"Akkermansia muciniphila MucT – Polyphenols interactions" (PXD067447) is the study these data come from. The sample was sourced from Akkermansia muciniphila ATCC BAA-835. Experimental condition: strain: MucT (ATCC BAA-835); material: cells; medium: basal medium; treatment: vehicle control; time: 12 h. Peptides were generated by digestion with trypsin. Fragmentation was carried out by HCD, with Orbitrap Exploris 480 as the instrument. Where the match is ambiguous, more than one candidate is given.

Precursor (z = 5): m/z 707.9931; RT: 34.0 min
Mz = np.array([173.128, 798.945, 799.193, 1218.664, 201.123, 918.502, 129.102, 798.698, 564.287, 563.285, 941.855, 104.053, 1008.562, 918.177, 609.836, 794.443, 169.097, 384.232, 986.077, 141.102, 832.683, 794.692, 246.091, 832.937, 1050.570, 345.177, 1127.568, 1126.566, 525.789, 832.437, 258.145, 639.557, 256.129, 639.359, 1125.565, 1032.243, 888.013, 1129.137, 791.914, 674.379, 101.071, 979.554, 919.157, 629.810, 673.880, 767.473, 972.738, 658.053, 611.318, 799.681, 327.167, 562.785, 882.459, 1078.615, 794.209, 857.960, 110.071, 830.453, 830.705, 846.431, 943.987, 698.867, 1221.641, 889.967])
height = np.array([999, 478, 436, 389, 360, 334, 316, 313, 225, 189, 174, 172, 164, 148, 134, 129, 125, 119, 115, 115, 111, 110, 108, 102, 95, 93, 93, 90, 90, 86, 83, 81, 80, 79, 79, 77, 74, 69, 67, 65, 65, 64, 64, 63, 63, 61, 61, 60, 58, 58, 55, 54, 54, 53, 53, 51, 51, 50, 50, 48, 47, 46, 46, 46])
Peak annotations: [(101.071, "immonium Q"), (110.071, "immonium H"), (141.102, "internal-PA-CO"), (169.097, "internal-PA"), (173.128, "a2"), (201.123, "b2"), (256.129, "internal-SPA"), (258.145, "b3"), (327.167, "b4-H2O"), (345.177, "b4"), (384.232, "y6++"), (525.789, "y9++"), (609.836, "y11++"), (673.880, "y12++"), (674.379, "y12++ M+1"), (888.013, "y16++"), (918.177, "y26+++"), (941.855, "y27+++"), (979.554, "y28+++"), (986.077, "y18++"), (1008.562, "y29+++"), (1032.243, "y30+++"), (1050.570, "y9"), (1078.615, "y20++"), (1129.137, "y21++"), (1218.664, "y11")]
Possible sequences:
  TVGSPASLAGTSLHTGQPVTLTLKPAPADFGIKFR, 0.90
Formula: C160H259N43O47
Calculated mass: 3534.9199 Da
Backbone bonds with an ion: 16 of 34
Protein's organism: Akkermansia muciniphila
Precursor neutral mass: 3534.929 Da